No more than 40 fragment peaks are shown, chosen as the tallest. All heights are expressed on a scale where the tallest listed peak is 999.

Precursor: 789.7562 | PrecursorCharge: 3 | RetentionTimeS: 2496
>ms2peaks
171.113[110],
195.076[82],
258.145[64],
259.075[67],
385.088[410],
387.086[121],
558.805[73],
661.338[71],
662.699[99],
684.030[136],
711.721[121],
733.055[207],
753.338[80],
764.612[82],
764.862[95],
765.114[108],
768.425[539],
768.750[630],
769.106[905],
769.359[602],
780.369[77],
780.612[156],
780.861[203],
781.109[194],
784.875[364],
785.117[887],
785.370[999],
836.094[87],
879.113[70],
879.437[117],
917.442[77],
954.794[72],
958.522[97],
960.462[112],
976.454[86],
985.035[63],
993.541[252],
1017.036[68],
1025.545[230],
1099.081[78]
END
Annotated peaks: y19²⁺ 1025.545, y19³⁺ 684.030, y20²⁺ 1099.081, y20³⁺ 733.055, b2 171.113, y2-NH3 258.145, y19-CH4SO²⁺ 993.541, y19-NH3²⁺ 1017.036, prec-CH4SO³⁺ 768.425
Candidates, best first:
#1 AVFPSIVGRPRHQGVM(ox)VGMGQK: 45%
#2 AVFPSIVGRPRHQGVMVGM(ox)GQK: 15%
The fragments leave the site open.
Precursor neutral mass: 2366.247 Da

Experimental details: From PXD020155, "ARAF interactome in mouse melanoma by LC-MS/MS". Sample species: Mus musculus. Conditions of this sample: strain: NRAS-mutated mouse melanoma cells; material: cultured melanoma cells; medium: HAM F-12 with 10% fetal bovine serum; extract: anti-ARAF immunoprecipitation, on-bead tryptic digest. Protein cleavage by trypsin. The measurements used Q Exactive HF-X as the mass spectrometer and HCD for fragmentation.